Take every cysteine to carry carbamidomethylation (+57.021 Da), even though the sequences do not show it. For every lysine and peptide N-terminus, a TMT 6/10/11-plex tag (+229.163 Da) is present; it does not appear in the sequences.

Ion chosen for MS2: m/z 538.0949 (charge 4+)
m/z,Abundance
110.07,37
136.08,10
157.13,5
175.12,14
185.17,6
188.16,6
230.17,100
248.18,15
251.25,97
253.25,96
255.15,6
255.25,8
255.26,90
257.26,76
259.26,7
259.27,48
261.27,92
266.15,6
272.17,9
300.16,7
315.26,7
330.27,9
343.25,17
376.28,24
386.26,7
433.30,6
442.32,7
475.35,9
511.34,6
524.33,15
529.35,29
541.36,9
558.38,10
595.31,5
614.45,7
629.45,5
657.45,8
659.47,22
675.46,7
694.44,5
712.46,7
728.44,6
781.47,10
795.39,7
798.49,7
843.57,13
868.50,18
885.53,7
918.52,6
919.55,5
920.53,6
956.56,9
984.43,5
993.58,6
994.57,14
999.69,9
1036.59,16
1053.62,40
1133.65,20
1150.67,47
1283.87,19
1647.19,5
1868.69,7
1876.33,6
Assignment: LVSLKPPASSGIIRPR
Estimated confidence: secure, 99%
Could also be: -
Mods: only the fixed ones
Formula: C92[13C]8H175N25[15N]2O24
Share of listed intensity explained: 35%
Bonds covered: 11 of 15
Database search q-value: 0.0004
Source protein: Sperm-associated antigen 17 (MGAL_10B059837, A0A8B6EU46)
Protein positions: 2286-2301
Precursor neutral mass: 2148.350 Da
Order taken from the database: L4-K5, S10-I12, I13-R14
Annotation:
y1: 175.12
cleaved tag: 230.17
y2-17: 255.15
int PPA: 266.15
y2: 272.17
a1: 315.26
b1: 343.25
b2: 442.32
b3-18: 511.34
y4-17: 524.33
b3: 529.35
y4: 541.36
int SLK: 558.38
int VSLK: 657.45
y6-17: 694.44
y7-17: 781.47
y7: 798.49
y8-17: 868.50
y8: 885.53
y9: 956.56
b5: 999.69
y10-17: 1036.59
y10: 1053.62
y11-17: 1133.65
y11: 1150.67

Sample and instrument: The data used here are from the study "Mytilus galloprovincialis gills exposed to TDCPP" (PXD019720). Sample organism: Mytilus galloprovincialis. Gill proteins extracted in urea/thiourea/CHAPS, pooled (4 gills), acetone-precipitated, reduced, alkylated, trypsin-digested, TMT6plex-labelled, high-pH reversed-phase fractionated (8 fractions); nanoLC-MS/MS on an LTQ Orbitrap Elite. Recorded for this sample: run type: fraction series; material: gills; mixed conditions: control, solvent control (acetone) and TDCPP 10 µg/L at 7 and 28 days; extract: high pH reversed-phase peptide fraction; fraction: fraction 8. Enzyme used for proteolysis: trypsin. Tandem mass spectra were obtained on LTQ Orbitrap Elite.